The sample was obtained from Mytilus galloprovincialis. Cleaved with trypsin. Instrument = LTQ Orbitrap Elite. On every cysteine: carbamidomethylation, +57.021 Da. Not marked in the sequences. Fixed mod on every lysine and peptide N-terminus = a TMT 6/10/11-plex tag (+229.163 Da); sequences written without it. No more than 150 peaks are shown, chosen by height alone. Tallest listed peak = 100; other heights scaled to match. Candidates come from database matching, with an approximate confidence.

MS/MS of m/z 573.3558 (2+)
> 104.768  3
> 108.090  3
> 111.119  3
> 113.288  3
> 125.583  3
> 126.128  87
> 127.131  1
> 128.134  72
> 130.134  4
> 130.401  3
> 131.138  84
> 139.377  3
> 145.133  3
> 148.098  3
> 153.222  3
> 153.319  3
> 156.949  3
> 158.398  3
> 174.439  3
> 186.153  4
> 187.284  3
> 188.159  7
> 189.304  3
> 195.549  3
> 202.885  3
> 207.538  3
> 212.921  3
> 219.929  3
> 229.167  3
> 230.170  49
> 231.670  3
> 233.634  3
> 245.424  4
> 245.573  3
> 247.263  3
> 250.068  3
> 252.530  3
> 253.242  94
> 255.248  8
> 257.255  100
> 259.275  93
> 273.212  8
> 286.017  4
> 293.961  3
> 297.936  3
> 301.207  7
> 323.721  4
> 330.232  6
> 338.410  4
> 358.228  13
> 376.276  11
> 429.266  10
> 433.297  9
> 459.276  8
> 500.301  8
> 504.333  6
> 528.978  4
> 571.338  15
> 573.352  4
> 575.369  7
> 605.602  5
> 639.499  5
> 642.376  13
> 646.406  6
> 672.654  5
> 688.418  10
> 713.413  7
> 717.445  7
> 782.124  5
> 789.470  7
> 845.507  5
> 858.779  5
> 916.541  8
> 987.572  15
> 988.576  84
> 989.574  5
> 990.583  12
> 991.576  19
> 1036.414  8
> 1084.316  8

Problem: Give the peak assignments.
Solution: 126.128 reporter, 131.138 reporter, 128.134 reporter, 230.170 whole tag, 571.338 b5, 358.228 b2, 642.376 b6, 376.276 y1, 429.266 b3, 433.297 y2, 500.301 b4, 273.212 a1, 713.413 b7, 717.445 y6, 575.369 y4, 301.207 b1, 504.333 y3, 330.232 a2, 646.406 y5, 845.507 y8, 573.352 parent++, 130.134 reporter, 127.131 reporter

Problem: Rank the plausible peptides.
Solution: AGAAAAAGK
Confidence: 0.99
Could also be: none found

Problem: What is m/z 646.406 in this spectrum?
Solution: The ion observed at m/z 646.406 is y5. It represents the last 5 residues (AAAGK), charge 1+.

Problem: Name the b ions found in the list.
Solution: b1, b2, b3, b4, b5, b6 and b7.